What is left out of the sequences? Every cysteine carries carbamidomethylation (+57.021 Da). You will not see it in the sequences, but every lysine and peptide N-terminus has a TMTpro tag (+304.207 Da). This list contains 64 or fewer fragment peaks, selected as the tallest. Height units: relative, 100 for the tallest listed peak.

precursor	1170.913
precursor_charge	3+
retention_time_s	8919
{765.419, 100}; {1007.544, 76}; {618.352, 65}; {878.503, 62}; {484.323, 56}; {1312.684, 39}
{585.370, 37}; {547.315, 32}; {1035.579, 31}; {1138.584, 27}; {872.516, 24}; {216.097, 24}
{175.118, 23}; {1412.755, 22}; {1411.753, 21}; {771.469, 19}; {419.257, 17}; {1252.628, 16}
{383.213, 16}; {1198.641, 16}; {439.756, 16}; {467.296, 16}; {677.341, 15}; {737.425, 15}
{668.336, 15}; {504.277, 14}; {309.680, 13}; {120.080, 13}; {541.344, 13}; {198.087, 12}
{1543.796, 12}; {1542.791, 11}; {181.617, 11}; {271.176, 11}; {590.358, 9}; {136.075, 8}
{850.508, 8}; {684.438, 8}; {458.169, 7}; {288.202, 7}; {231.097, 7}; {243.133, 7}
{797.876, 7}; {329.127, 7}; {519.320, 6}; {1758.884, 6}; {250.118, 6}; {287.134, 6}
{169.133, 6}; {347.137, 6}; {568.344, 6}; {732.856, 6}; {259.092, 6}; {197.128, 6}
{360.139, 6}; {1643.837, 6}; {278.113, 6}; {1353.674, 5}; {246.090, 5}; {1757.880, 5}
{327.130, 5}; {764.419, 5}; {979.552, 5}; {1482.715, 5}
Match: NQAFIEMNTEEAANTMVNYYTSVTPVLR, 0.99
Modifications: only the fixed ones; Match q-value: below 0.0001
Ion assignments:
120.08  imm. F
136.08  imm. Y
169.13  int. PV-CO
175.12  y1
197.13  int. PV
198.09  int. NT-H2O
216.10  int. NT
231.10  int. TE
243.13  int. IE
246.09  int. MN
250.12  int. NY-CO
259.09  int. EE
271.18  y2-NH3
278.11  int. NY
287.13  int. ANT
288.20  y2
327.13  int. YY
329.13  int. MNT-H2O
347.14  int. MNT
360.14  int. TEE
419.26  b1
467.30  y4-NH3
484.32  y4
519.32  a2
547.32  b2
568.34  y5-NH3
585.37  y5
590.36  a3
618.35  b3
684.44  y6
737.43  a4
765.42  b4
771.47  y7
850.51  a5
872.52  y8
878.50  b5
979.55  a6
1007.54  b6
1035.58  y9
1138.58  b7
1198.64  y10
1252.63  b8
1312.68  y11
1353.67  b9
1411.75  y12
1412.76  y12 M+1
1482.72  b10
1542.79  y13
1543.80  y13 M+1
1643.84  y14
1757.88  y15
1758.88  y15 M+1

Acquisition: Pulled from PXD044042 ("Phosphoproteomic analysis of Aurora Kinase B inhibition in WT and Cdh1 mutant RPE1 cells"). The sample is from Homo sapiens. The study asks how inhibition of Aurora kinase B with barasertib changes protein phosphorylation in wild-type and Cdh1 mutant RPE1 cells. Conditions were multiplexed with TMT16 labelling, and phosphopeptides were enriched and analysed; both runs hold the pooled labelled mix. Conditions of this sample: strain: RPE1; material: cells; tmt mix: wild type and Cdh1 mutant, barasertib and untreated. The enzyme used for digestion was trypsin. The fragmentation method was HCD, and the measurements were made on Orbitrap Eclipse.